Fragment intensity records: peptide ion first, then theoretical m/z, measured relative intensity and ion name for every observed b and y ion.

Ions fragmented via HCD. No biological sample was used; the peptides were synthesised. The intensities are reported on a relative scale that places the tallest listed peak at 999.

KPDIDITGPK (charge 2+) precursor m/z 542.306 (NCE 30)
(147.113,20) <y1>
(226.155,140) <b2>
(244.166,60) <y2>
(301.187,100) <y3>
(341.182,40) <b3>
(402.235,90) <y4>
(454.266,20) <b4>
(478.258,370) <y9++>
(515.319,100) <y5>
(569.293,30) <b5>
(630.346,90) <y6>
(682.377,20) <b6>
(743.430,160) <y7>
(783.425,20) <b7>
(840.446,70) <b8>
(858.457,340) <y8>
(937.499,30) <b9>
(955.509,999) <y9>

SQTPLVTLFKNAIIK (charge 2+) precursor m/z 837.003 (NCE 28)
(147.113,110) <y1>
(216.098,330) <b2>
(260.197,160) <y2>
(317.146,230) <b3>
(373.281,40) <y3>
(527.282,40) <b5>
(558.361,50) <y5>
(573.866,60) <y10++>
(626.351,60) <b6>
(650.867,30) <b12++>
(678.934,999) <y12++>
(686.456,50) <y6>
(707.409,50) <b13++>
(727.398,20) <b7>
(729.458,400) <y13++>
(833.524,120) <y7>
(840.483,20) <b8>
(946.608,90) <y8>
(1047.656,350) <y9>
(1146.724,130) <y10>
(1259.809,40) <y11>
(1300.726,30) <b12>
(1356.861,360) <y12>
(1413.810,90) <b13>
(1457.909,80) <y13>
(1526.894,20) <b14>

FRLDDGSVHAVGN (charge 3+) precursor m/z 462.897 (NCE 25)
(133.061,390) <y1>
(190.082,220) <y2>
(266.648,40) <b4++>
(304.177,30) <b2>
(324.161,70) <b5++>
(352.672,50) <b6++>
(396.188,20) <b7++>
(417.261,10) <b3>
(497.247,30) <y5>
(514.251,729) <b9++>
(532.288,80) <b4>
(549.770,999) <b10++>
(596.315,40) <y6>
(599.304,390) <b11++>
(627.815,739) <b12++>
(647.315,80) <b5>
(683.347,20) <y7>
(704.336,80) <b6>
(791.368,30) <b7>
(890.437,80) <b8>

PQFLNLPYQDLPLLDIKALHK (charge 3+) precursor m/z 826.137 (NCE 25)
(147.113,70) <y1>
(226.119,529) <b2>
(284.172,70) <y2>
(355.240,50) <y6++>
(373.187,250) <b3>
(397.256,20) <y3>
(468.293,70) <y4>
(469.295,50) <y8++>
(486.271,200) <b4>
(574.364,569) <y10++>
(596.388,60) <y5>
(600.314,160) <b5>
(630.906,150) <y11++>
(688.419,30) <y12++>
(709.472,80) <y6>
(713.398,699) <b6>
(752.448,40) <y13++>
(810.451,30) <b7>
(824.499,170) <y7>
(833.980,30) <y14++>
(882.506,999) <y15++>
(937.583,100) <y8>
(939.048,190) <y16++>
(973.514,40) <b8>
(996.070,300) <y17++>
(1040.578,10) <b18++>
(1050.667,50) <y9>
(1052.612,170) <y18++>
(1097.120,40) <b19++>
(1101.573,20) <b9>
(1126.146,480) <y19++>
(1147.720,549) <y10>
(1165.649,40) <b20++>
(1190.175,20) <y20++>
(1216.600,240) <b10>
(1260.804,30) <y11>
(1329.684,150) <b11>
(1375.831,50) <y12>
(1539.821,10) <b13>
(1764.005,10) <y15>

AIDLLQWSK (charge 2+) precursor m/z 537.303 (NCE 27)
(147.113,40) <y1>
(185.128,480) <b2>
(234.145,80) <y2>
(300.155,400) <b3>
(413.239,130) <b4>
(420.224,180) <y3>
(501.785,30) <y8++>
(526.324,30) <b5>
(548.283,190) <y4>
(661.367,300) <y5>
(774.451,170) <y6>
(889.478,999) <y7>
(1002.562,10) <y8>